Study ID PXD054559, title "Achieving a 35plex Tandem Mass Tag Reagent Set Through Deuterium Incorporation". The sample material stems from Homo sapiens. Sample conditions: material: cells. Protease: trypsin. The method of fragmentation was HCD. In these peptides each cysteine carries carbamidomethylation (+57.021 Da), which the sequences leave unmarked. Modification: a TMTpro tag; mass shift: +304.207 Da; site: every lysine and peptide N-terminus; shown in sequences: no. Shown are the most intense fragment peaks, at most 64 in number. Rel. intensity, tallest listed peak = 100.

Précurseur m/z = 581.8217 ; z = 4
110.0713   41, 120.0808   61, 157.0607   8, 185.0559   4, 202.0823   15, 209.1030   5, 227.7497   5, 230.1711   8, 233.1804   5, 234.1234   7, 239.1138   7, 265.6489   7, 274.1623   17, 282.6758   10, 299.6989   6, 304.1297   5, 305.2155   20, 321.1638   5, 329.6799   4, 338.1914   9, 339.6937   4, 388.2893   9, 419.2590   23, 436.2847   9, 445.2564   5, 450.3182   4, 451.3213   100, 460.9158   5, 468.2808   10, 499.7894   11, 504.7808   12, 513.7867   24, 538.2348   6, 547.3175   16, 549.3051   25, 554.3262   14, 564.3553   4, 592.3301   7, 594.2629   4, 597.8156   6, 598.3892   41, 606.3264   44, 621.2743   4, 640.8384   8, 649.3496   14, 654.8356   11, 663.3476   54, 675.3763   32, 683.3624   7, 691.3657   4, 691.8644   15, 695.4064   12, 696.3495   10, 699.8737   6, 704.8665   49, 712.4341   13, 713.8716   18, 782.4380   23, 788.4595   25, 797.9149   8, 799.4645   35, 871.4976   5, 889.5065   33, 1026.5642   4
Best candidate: NQQITHANNTVSNFK (99%)
PTMs: only the fixed ones; Molecular formula: C88[13C]14H164N26[15N]4O31; Calculated monoisotopic mass: 2323.2530 Da; Precursor mass error: +2.0 ppm; Bonds covered: 14 of 14; Neutral mass: 2323.258 Da; Order not fixed by the main ion series: none
Ion assignments: imm(H) 110.0713; imm(F) 120.0808; int. SN 202.0823; int. HA 209.1030; int. TH 239.1138; y_2 2+ 299.6989; tag ion 305.2155; b_1 419.2590; y_1 451.3213; b_6-H2O 2+ 504.7808; b_6 2+ 513.7867; b_2 547.3175; b_7 2+ 549.3051; b_8-NH3 2+ 597.8156; y_2 598.3892; b_8 2+ 606.3264; b_9-NH3 2+ 654.8356; b_9 2+ 663.3476; b_3 675.3763; y_3-NH3 695.4064; b_10-H2O 2+ 704.8665; y_3 712.4341; b_10 2+ 713.8716; y_4-NH3 782.4380; b_4 788.4595; b_12-H2O 2+ 797.9149; y_4 799.4645; b_5-H2O 871.4976; b_5 889.5065; b_6 1026.5642